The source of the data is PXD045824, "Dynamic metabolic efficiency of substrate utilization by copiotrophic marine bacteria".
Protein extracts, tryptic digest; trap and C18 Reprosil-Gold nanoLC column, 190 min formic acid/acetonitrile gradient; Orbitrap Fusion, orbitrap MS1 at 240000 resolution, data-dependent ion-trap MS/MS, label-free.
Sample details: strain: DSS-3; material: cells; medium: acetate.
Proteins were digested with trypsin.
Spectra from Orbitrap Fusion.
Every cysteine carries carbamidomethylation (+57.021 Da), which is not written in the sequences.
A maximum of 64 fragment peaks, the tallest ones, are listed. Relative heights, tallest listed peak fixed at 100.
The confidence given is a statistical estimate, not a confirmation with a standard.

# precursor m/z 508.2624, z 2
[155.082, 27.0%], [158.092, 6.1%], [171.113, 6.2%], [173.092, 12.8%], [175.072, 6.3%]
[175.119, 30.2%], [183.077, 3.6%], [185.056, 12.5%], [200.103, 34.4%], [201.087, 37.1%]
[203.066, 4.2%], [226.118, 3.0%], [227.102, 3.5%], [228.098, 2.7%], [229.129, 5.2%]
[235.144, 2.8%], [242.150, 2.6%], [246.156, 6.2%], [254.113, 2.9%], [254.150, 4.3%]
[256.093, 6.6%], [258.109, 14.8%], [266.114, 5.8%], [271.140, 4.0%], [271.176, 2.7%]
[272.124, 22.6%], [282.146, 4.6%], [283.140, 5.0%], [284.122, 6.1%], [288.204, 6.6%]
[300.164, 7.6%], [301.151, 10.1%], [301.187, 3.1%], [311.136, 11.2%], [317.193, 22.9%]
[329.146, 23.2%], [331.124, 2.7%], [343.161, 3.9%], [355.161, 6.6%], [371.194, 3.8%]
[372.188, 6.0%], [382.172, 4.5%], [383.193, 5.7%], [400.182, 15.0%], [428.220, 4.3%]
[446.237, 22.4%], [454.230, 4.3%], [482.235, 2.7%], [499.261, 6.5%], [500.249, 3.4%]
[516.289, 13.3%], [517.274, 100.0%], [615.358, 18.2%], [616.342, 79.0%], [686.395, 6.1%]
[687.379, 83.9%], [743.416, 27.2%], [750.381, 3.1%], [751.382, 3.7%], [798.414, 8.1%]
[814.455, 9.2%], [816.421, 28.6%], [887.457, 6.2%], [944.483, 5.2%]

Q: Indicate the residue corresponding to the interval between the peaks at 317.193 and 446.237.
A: The spacing comes out at 129.044. That corresponds to glutamate (E), residue mass 129.043.

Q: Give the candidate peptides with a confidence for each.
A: AGAEAVAEAAR
Chance of being right: 99%

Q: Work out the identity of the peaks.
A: 158.092 is y1-NH3, 171.113 is internal AV, 173.092 is internal AE-CO, 175.119 is y1, 183.077 is internal AE-H2O, 200.103 is b3, 201.087 is internal AE, 229.129 is y2-NH3, 242.150 is internal AVA, 246.156 is y2, 254.113 is internal AEA-H2O, 258.109 is internal GAE, 272.124 is internal AEA, 300.164 is y3-NH3, 301.151 is a4, 311.136 is b4-H2O, 317.193 is y3, 329.146 is b4, 343.161 is internal AEAA, 371.194 is internal AEAV, 372.188 is a5, 382.172 is b5-H2O, 400.182 is b5, 446.237 is y4, 500.249 is y5-NH3, 517.274 is y5, 616.342 is y6, 687.379 is y7, 798.414 is y8-H2O, 816.421 is y8, 887.457 is y9, 944.483 is y10